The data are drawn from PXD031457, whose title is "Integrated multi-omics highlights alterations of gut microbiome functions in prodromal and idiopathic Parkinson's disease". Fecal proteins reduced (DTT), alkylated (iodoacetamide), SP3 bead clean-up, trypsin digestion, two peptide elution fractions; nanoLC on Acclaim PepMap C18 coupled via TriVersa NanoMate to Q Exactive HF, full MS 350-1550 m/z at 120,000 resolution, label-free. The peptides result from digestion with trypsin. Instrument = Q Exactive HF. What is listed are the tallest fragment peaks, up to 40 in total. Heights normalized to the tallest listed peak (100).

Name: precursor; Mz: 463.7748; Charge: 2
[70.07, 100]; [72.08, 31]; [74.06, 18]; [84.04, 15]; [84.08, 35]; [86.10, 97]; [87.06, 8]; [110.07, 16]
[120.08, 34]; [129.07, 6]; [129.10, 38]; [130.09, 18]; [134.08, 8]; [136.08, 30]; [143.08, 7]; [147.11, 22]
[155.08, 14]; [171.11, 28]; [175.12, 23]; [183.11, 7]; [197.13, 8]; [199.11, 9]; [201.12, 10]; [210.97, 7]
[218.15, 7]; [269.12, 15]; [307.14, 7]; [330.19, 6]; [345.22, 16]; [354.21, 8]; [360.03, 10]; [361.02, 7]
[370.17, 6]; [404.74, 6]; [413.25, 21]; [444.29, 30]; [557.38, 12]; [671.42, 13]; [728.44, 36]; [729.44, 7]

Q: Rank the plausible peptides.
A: TPGNIVAVR
Posterior probability: 0.99

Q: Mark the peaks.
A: 175.12 = y1 | 345.22 = y3 | 444.29 = y4 | 557.38 = y5 | 671.42 = y6 | 728.44 = y7 | 413.25 = y8^2 | 199.11 = b2 | 370.17 = b4 | 404.74 = y8-NH3^2 | 74.06 = a1 | 171.11 = a2 | 155.08 = internal-PG | 269.12 = internal-PGN | 70.07 = Imm-P | 72.08 = Imm-V | 86.10 = Imm-L/I | 87.06 = Imm-N | 729.44 = y7 isotope

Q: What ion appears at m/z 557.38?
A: mz=557.38; ion=y5; description=the last 5 residues (IVAVR), charge 1+

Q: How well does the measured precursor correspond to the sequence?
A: Theoretical m/z 463.7745; mass error +0.6 ppm.

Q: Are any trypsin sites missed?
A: It has none.